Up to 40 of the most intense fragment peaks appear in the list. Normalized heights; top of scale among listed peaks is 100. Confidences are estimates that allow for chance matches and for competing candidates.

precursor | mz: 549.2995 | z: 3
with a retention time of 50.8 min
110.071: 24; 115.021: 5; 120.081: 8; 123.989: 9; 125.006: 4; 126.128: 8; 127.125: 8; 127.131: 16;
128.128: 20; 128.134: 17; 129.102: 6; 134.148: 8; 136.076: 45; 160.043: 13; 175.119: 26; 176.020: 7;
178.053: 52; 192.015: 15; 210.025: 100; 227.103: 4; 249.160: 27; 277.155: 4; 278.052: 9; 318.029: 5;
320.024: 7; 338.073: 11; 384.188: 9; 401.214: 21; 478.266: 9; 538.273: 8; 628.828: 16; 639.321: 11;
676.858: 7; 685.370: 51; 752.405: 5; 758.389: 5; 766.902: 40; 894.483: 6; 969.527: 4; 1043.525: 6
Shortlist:
1) LYLGRYQITHPER (prob. 99%)
Elemental formula: C75H116N22O20 | Mass error: +1.8 ppm | Intensity explained: 48% | Bonds covered: 9 of 12 | Organism: Mus musculus | Residues whose order the peaks leave open: G4-R5, Y6-Q7, P11-E12
Identified fragments: y11 2+ = 685.37 | imm(Y) = 136.08 | y12 2+ = 766.90 | a2 = 249.16 | y1 = 175.12 | imm(H) = 110.07 | y3 = 401.21 | y10 2+ = 628.83 | y5 = 639.32 | y3-NH3 = 384.19 | y4 = 538.27 | y11-NH3 2+ = 676.86 | y8 = 1043.53 | b7 = 894.48 | y6 = 752.41 | y12-NH3 2+ = 758.39 | b2 = 277.16 | internal-PE = 227.10

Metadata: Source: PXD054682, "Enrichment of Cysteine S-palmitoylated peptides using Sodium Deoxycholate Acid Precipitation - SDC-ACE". The study covers Acyrthosiphon pisum and Mus musculus. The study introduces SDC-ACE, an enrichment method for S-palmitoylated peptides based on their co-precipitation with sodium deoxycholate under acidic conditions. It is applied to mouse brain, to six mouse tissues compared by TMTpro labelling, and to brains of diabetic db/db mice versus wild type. Recorded for this sample: material: tissue membrane protein fraction (pooled TMT mix of six tissues); tmt channels: kidney, heart, brain, liver, brown adipose tissue, white adipose tissue (2 replicates each), tissue mixture; extract: SDC-ACE enriched de-palmitoylated peptides; method: TMTpro labelling, high pH RP fractionation, Orbitrap Exploris 480, HCD; fraction: high pH fraction 02. Enzyme used for proteolysis: trypsin. The method of fragmentation was HCD.